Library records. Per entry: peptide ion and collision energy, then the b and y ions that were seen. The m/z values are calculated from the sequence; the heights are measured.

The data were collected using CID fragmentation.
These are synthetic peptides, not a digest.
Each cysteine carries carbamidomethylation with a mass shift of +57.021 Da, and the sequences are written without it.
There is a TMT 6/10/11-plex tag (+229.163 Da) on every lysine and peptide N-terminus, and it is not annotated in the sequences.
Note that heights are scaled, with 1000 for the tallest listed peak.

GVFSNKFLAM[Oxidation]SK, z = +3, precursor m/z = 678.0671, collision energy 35
711.93=333 = b9 2+
620.36=667 = b4
619.87=1000 = b7 2+
546.33=667 = b6 2+

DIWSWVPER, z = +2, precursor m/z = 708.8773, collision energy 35
1242.64=290 = b8
1072.56=420 = y8
1016.54=1000 = b6
959.47=510 = y7
917.47=450 = b5
773.39=310 = y6
731.39=220 = b4
686.36=200 = y5
644.36=290 = b3
500.28=150 = y4
458.28=370 = b2
401.21=410 = y3
345.20=680 = b1
343.68=10 = y5 2+
304.16=10 = y2

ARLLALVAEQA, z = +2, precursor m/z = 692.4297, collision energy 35
1166.75=160 = b9
1037.70=130 = b8
966.67=210 = b7
867.60=110 = b6
754.51=50 = b5
647.91=1000 = b10 2+
630.35=20 = y6
583.88=690 = b9 2+
570.39=100 = b3
519.36=200 = b8 2+
517.26=10 = y5
483.84=190 = b7 2+
457.31=10 = b2
434.30=70 = b6 2+
418.19=10 = y4
377.76=20 = b5 2+
218.11=10 = y2